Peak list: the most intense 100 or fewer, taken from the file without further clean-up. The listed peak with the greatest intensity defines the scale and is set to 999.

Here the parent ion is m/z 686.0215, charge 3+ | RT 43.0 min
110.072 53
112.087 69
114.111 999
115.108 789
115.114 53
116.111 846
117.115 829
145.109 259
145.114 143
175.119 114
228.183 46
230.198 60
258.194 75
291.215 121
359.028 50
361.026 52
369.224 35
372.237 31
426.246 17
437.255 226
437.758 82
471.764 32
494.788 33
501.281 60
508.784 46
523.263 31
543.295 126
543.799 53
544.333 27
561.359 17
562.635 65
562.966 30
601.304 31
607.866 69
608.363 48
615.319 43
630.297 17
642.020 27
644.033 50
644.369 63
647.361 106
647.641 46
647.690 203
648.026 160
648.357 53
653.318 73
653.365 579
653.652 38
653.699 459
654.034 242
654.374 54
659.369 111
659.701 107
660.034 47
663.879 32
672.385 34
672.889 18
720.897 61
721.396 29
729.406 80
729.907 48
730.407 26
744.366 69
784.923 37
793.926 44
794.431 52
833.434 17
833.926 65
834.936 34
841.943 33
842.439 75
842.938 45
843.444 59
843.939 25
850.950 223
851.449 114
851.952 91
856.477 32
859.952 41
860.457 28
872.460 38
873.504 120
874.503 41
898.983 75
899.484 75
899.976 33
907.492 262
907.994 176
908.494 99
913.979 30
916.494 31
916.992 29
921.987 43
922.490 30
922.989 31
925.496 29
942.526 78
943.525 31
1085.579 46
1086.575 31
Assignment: (+144.10)-INENEK(+144.10)S(+79.97)PSQNRK(+144.10) [99%]
Mods: an iTRAQ 4-plex tag on the N-terminus, an iTRAQ 4-plex tag on K6, phosphorylation on S7 and an iTRAQ 4-plex tag on K13
Calculated mass: 2055.0476 Da
Matched intensity: 69%
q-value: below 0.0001
Species: Mus musculus
Neutral mass: 2055.043 Da
Marked peaks: tag reporter = 114.111; tag reporter = 116.111; tag reporter = 117.115; tag reporter = 115.108; prec-98^3 = 653.365; prec-98^3 iso1 = 653.699; intact tag = 145.109; prec-98^3 iso2 = 654.034; y6^2 = 437.255; y12-98^2 = 850.950; b7-98^2 = 543.295; y1 = 291.215; y6 = 873.504; y12-98^2 iso1 = 851.449; y12-98^2 iso2 = 851.952; y6^2 iso1 = 437.758; y10-98^2 = 729.406; y7-98 = 942.526; b1 = 258.194; imm. R-17 = 112.087; y8-98^2 = 607.866; b5 = 744.366; b3 = 501.281; a1 = 230.198; prec-98^3 iso3 = 654.374; tag reporter = 115.114; b7-98^2 iso1 = 543.799; y11-98^2 iso1 = 794.431; y8-98^2 iso1 = 608.363; y10-98^2 iso1 = 729.907; b6^2 = 508.784; b7-98 = 1085.579; y11-98^2 = 793.926; b4 = 615.319; y6 iso1 = 874.503; y4-17 = 672.385; y6-17 = 856.477; y7-98^2 = 471.764; b2 = 372.237; b7-98 iso1 = 1086.575; y7-98 iso1 = 943.525; y3-17 = 544.333; y10-98^2 iso2 = 730.407; y3 = 561.359

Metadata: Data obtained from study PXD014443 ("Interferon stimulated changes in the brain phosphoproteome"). The sample analysed here came from Mus musculus. Experimental condition: material: primary astrocytes; extract: singly phosphorylated peptides; fraction: 2. The protein sample was treated with trypsin for digestion. Instrument = Q Exactive.